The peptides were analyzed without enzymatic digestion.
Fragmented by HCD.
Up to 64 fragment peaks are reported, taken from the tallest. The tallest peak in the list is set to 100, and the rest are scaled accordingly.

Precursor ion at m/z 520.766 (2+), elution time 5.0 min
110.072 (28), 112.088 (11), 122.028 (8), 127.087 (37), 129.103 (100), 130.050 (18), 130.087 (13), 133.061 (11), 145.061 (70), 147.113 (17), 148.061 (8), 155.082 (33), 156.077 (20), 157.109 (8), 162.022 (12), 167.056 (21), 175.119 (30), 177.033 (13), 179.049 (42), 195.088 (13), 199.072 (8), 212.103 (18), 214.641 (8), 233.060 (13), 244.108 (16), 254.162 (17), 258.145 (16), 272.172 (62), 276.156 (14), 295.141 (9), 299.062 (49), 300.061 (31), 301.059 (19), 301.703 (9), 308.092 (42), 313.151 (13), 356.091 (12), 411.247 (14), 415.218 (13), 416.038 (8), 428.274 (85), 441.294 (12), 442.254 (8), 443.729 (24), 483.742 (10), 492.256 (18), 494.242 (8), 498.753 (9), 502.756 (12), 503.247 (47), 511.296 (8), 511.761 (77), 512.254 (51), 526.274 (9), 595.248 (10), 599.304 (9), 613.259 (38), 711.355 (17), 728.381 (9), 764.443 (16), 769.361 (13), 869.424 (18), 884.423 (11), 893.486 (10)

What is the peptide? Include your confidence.
GPGTGQDRPR
Estimated confidence: 0.99
Alternatives: -

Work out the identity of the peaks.
  112.088 immonium R-NH3
  127.087 a2+
  155.082 b2+
  157.109 y1-H2O+
  175.119 y1+
  212.103 b3+
  254.162 y2-H2O+
  272.172 y2+
  295.141 b4-H2O+
  313.151 b4+
  411.247 y3-NH3+
  415.218 y7++
  428.274 y3+
  443.729 y8++
  483.742 y9-NH3++
  492.256 y9++
  511.761 p-H2O++
  512.254 p-NH3++
  526.274 y4-NH3+
  595.248 b7-H2O+
  613.259 b7+
  711.355 y6-NH3+
  728.381 y6+
  769.361 b8+
  869.424 y8-NH3+

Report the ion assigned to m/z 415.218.
m/z 415.218, ion y7++, the last 7 residues (TGQDRPR), charge 2+.

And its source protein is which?
Sterol 26-hydroxylase, mitochondrial (Cyp27a1, Q9DBG1), residues 46 to 55.

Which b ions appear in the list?
b2, b3, b4, b7 and b8.